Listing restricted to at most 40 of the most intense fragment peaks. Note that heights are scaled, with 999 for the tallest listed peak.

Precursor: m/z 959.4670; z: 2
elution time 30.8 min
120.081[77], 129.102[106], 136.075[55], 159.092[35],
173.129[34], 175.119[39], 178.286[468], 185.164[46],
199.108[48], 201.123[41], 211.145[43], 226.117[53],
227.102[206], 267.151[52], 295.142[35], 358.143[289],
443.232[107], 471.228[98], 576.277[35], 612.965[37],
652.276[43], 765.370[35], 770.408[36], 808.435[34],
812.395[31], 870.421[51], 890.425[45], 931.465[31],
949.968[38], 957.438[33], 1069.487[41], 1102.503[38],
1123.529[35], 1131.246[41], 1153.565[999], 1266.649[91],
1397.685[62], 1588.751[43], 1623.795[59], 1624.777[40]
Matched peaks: 175.119 [y1 +R]; 870.421 [y7]; 957.438 [y8 +S]; 1153.565 [y10 +PV]; 1266.649 [y11 +I]; 1397.685 [y12 +M]; 1623.795 [y14 +PE]; 812.395 [y14(2+)]; 295.142 [b2 +FF]; 652.276 [b5 +PEM]; 765.370 [b6 +I]; 267.151 [a2]; 173.129 [internal SI-28]; 199.108 [internal PE-28]; 201.123 [internal SI]; 211.145 [internal IP]; 227.102 [internal PE]; 358.143 [internal PEM]; 471.228 [internal PEMI]; 120.081 [imm(F)]; 136.075 [imm(Y)]
Call: FFPEMIPVSSIYMNSR (prob. 0.90)
Formula: C88H132N20O24S2 | Monoisotopic mass: 1916.9165 Da | Error: +1.5 ppm | Protein match: Cholesterol transporter ABCA5 (Abca5, Q8K448) | Organism: Mus musculus | Precursor neutral mass: 1916.919 Da | Residues the ladder does not order: P3-E4, P7-V8, S10-S15

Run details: Sample species: Mus musculus. Conditions of this sample: material: chromatoid body from testis; genotype: Smg6 germ-cell conditional knockout (Ngn3-Cre); extract: DDX4 immunoprecipitation (chromatoid body isolation). The protein sample was treated with trypsin for digestion. Instrument used: LTQ Orbitrap Elite. Fragmentation used: HCD.